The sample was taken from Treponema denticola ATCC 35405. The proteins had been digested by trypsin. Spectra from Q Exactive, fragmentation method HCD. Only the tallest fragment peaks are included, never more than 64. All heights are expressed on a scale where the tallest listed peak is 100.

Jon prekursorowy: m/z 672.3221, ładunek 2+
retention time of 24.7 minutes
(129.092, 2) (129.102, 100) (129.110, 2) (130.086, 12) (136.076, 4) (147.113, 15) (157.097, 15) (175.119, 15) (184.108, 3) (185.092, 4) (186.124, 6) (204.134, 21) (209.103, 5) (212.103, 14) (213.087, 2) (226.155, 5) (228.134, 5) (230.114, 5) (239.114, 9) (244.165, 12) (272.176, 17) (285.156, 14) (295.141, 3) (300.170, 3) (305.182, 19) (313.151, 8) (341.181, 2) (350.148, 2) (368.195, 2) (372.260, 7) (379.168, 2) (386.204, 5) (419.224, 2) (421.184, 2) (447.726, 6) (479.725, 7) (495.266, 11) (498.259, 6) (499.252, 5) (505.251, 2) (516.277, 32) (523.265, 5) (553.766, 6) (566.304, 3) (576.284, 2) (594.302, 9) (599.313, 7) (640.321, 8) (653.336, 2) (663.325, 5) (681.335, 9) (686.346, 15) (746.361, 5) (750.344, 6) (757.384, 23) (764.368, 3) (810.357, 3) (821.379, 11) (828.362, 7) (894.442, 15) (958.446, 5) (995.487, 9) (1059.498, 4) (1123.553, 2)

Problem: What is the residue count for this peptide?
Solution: Residues: 13.

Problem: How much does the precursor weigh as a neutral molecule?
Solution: Neutral mass: 1342.630 Da; formula: (m/z − 1.00728) × 2.

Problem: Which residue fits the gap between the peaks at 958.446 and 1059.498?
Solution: With a residue mass of 101.048, threonine (T) matches the gap of 101.052.

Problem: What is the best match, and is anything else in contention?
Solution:
1) GVQTHASM[Oxidation]PNTGK (99%)

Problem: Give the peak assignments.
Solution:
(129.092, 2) [unknown] (129.102, 100) [a2] (129.110, 2) [unknown] (130.086, 12) [y1-NH3] (136.076, 4) [unknown] (147.113, 15) [y1] (157.097, 15) [b2] (175.119, 15) [unknown] (184.108, 3) [internal-PN-CO] (185.092, 4) [unknown] (186.124, 6) [y2-H2O] (204.134, 21) [y2] (209.103, 5) [internal-HA] (212.103, 14) [internal-PN] (213.087, 2) [unknown] (226.155, 5) [unknown] (228.134, 5) [internal-VQ] (230.114, 5) [internal-QT] (239.114, 9) [internal-TH] (244.165, 12) [unknown] (272.176, 17) [unknown] (285.156, 14) [b3] (295.141, 3) [internal-PNT-H2O] (300.170, 3) [unknown] (305.182, 19) [y3] (313.151, 8) [internal-PNT] (341.181, 2) [unknown] (350.148, 2) [unknown] (368.195, 2) [b4-H2O] (372.260, 7) [unknown] (379.168, 2) [unknown] (386.204, 5) [b4] (419.224, 2) [y4] (421.184, 2) [unknown] (447.726, 6) [y9-CH4SO(2+)] (479.725, 7) [y9(2+)] (495.266, 11) [a5] (498.259, 6) [y5-H2O] (499.252, 5) [y5-NH3] (505.251, 2) [b5-H2O] (516.277, 32) [y5] (523.265, 5) [b5] (553.766, 6) [unknown] (566.304, 3) [a6] (576.284, 2) [b6-H2O] (594.302, 9) [b6] (599.313, 7) [y6-CH4SO] (640.321, 8) [p-CH4SO(2+)] (653.336, 2) [a7] (663.325, 5) [y6] (681.335, 9) [b7] (686.346, 15) [y7-CH4SO] (746.361, 5) [unknown] (750.344, 6) [y7] (757.384, 23) [y8-CH4SO] (764.368, 3) [b8-CH4SO] (810.357, 3) [b8-H2O] (821.379, 11) [y8] (828.362, 7) [b8] (894.442, 15) [y9-CH4SO] (958.446, 5) [y9] (995.487, 9) [y10-CH4SO] (1059.498, 4) [y10] (1123.553, 2) [y11-CH4SO]

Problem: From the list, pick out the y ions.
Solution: y1, y2, y3, y4, y5, y6, y7, y8, y9 and y10.

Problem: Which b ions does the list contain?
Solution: b2, b3, b4, b5, b6, b7 and b8.

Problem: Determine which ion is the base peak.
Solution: Peak at m/z 129.102, assigned a2: the first 2 residues (GV), charge 1+, minus CO.

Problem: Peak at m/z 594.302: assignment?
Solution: The signal at m/z 594.302 is annotated b6: the first 6 residues (GVQTHA), charge 1+.